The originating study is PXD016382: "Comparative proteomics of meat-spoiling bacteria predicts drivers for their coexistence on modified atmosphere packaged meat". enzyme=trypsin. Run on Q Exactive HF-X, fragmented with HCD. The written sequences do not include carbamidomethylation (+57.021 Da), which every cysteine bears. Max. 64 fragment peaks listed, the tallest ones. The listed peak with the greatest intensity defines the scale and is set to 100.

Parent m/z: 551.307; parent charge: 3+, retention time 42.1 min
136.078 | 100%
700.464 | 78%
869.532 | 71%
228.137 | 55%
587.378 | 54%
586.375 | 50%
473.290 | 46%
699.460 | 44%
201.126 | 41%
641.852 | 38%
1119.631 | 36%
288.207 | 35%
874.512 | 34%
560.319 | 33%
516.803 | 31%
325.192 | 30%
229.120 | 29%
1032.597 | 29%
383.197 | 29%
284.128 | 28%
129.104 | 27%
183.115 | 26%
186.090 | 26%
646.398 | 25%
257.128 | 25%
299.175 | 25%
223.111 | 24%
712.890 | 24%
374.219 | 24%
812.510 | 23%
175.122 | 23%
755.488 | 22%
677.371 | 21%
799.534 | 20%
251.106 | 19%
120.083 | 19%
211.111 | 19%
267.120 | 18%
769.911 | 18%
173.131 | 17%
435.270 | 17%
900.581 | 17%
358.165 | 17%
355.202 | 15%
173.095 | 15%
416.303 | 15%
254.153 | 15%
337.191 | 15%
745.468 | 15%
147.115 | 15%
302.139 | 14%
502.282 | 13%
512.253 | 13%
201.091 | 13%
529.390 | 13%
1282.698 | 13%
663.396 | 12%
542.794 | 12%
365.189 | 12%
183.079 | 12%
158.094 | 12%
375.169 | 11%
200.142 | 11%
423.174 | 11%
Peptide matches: {"INAAYSYGGPELLRK": 0.99}
Modified residues: none
Molecular formula: C75H118N20O22
Calculated mass: 1650.8730 Da
Matched intensity: 43%
Cleavages seen: 12 of 14
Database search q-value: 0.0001
Order not shown by the fragments: P10-E11, L13-R14
Labelled peaks: 147.12: y1 | 416.30: y3 | 529.39: y4 | 755.49: y6 | 812.51: y7 | 869.53: y8 | 435.27: y8^2 | 1032.60: y9 | 516.80: y9^2 | 1119.63: y10 | 560.32: y10^2 | 1282.70: y11 | 641.85: y11^2 | 677.37: y12^2 | 712.89: y13^2 | 769.91: y14^2 | 228.14: b2 | 299.18: b3 | 129.10: y1-H2O | 211.11: b2-NH3 | 200.14: a2 | 257.13: int. NAA | 284.13: int. GPE | 375.17: int. YGGP | 136.08: imm Y